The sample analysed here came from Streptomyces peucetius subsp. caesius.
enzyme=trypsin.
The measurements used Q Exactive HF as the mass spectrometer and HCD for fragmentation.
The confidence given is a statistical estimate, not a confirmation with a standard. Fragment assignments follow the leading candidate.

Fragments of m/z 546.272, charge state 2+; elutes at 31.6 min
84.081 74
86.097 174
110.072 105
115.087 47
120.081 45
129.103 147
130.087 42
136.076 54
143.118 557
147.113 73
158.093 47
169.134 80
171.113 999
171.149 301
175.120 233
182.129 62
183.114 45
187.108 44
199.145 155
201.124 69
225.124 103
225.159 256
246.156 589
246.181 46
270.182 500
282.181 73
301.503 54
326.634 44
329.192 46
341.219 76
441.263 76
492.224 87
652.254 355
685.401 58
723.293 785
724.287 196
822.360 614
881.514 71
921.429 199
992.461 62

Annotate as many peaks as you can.
171.11	b2
723.29	y6
822.36	y7
246.16	y2
143.12	a2
270.18	b3
652.25	y5
171.15	internal VV-CO
175.12	y1
921.43	y8
199.15	internal VV
492.22	y4
341.22	internal AVVA
992.46	y9
158.09	y1-NH3
326.63	y5^2

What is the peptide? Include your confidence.
VAVVAC(cam)MDAR, probability 99%

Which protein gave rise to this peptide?
carbonic anhydrase (OGH68_09140, A0ABY6I4G2), residues 47 to 56.

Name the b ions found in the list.
b2 and b3.